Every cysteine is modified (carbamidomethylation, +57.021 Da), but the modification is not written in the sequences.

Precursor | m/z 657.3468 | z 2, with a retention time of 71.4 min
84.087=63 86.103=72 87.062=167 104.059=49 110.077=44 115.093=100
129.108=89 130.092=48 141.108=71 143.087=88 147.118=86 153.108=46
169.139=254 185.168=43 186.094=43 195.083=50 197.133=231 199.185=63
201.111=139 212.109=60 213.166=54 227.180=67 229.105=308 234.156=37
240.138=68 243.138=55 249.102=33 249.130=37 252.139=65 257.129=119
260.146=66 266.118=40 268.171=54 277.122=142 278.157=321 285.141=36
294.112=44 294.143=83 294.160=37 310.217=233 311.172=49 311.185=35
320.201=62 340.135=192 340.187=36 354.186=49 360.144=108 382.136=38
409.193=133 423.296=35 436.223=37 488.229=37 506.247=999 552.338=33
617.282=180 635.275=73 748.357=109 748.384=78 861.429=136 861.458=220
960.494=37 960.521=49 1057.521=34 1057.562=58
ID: AANPVLLEPMMK 99%
Modified residues: none
Molecular formula: C58H100N14O16S2
Intensity explained: 46%
Backbone bonds with an ion: 9 of 11
Organism: Helicobacter pylori
Neutral mass: 1312.679 Da
Residues the ladder does not order: A1-N3
Peaks accounted for: y1 at 147.118; b3 at 257.129; y2-H2O at 260.146; y2 at 278.157; internal PVL at 310.217; internal NPV at 311.172; internal LEP at 340.187; b4 at 354.186; internal PMM at 360.144; y3 at 409.193; internal PVLL at 423.296; b5-NH3 at 436.223; y4-H2O at 488.229; y4 at 506.247; internal PVLLE at 552.338; y5-H2O at 617.282; y5 at 635.275; y6 at 748.384; y7 at 861.458; y8 at 960.521; y9 at 1057.562

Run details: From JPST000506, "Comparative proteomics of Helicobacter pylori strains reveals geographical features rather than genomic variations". Sample conditions: organism: Helicobacter pylori. Enzymatic digestion was performed using trypsin.